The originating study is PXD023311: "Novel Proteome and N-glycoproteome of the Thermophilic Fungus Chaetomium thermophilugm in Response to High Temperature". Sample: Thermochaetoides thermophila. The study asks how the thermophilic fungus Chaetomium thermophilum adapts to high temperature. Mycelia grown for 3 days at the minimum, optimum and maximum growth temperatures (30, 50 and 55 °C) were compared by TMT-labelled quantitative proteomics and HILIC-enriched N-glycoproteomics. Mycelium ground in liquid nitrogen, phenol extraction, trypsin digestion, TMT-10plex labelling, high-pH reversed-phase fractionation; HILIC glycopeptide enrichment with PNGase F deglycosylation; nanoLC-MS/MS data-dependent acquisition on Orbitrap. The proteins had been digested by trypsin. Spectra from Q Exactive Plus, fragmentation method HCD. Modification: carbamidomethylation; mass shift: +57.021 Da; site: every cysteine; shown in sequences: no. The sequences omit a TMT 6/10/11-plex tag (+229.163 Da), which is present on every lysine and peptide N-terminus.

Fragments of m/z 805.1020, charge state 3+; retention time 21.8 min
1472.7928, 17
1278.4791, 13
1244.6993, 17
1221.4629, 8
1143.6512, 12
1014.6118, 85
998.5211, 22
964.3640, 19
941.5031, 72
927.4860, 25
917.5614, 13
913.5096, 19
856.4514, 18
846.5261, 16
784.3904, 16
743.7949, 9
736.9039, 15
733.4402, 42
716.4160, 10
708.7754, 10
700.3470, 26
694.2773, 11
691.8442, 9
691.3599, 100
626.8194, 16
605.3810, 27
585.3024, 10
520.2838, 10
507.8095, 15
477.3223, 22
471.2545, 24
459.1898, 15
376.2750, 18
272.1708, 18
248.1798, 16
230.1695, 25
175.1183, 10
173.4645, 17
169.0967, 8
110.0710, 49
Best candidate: AQFDIHPMTEPAIQQTK
Posterior probability: 99%
PTMs: only the fixed ones
Elemental formula: C102[13C]8H175N25[15N]2O31S
Monoisotopic mass: 2412.2877 Da
Cleavages seen: 11 of 16
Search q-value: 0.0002
Source protein: Nitrogen regulatory protein areA GATA-like domain-containing protein (CTHT_0013340, G0S1E8)
Position in protein: 548-564
Species: Chaetomium thermophilum
Fragment ions:
376.2750	y1+
477.3223	y2+
605.3810	y3+
733.4402	y4+
846.5261	y5+
917.5614	y6+
1014.6118	y7+
507.8095	y7++
1143.6512	y8+
1244.6993	y9+
1472.7928	y11+
736.9039	y11++
691.3599	b4+
941.5031	b6+
471.2545	b6++
585.3024	b8++
700.3470	b10++
784.3904	b12++
716.4160	y4-NH3+
626.8194	b9-H2O++
913.5096	a6+
169.0967	internal-PA
459.1898	internal-PMTE
110.0710	imm. H
230.1695	intact tag